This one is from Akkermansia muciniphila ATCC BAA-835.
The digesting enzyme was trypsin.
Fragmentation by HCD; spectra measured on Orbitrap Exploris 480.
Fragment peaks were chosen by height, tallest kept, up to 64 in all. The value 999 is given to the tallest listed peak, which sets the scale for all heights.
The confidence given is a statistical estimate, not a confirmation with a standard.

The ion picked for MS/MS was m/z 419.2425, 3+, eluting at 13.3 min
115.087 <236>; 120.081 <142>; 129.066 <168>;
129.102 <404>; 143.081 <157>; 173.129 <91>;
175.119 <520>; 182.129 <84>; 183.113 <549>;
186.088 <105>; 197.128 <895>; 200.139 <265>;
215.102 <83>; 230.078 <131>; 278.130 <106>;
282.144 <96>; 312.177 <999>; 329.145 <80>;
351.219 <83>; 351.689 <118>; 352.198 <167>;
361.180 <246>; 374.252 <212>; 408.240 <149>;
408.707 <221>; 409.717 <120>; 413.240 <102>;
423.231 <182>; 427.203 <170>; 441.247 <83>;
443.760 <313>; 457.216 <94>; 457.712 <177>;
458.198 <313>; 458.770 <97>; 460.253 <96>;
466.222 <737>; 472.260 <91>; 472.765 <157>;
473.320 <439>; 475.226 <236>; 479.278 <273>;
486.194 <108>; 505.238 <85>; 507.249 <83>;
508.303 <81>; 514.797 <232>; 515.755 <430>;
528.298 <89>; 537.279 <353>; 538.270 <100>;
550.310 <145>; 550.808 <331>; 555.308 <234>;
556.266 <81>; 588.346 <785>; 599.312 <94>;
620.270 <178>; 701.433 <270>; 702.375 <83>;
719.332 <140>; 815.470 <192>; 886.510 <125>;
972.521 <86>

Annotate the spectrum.
374.252 → y3+ +ARK
473.320 → y4+ +V
588.346 → y5+ +D
701.433 → y6+ +L
351.219 → y6++
815.470 → y7+ +N
408.240 → y7++
886.510 → y8+ +A
443.760 → y8++
479.278 → y9++ +A
514.797 → y10++ +A
441.247 → b5+
555.308 → b11++
129.102 → y1-H2O+
282.144 → b3-NH3+
352.198 → b4-H2O+
423.231 → b5-H2O+
537.279 → b6-H2O+
200.139 → a2+
413.240 → precursor-H2O+++

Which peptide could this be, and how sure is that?
* QVAAANLDVARK (confidence 99%)

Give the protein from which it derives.
Secretion protein HlyD family protein (Amuc_1382, B2UKT3), residues 155 to 166.

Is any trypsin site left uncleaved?
1 left uncut: after R11.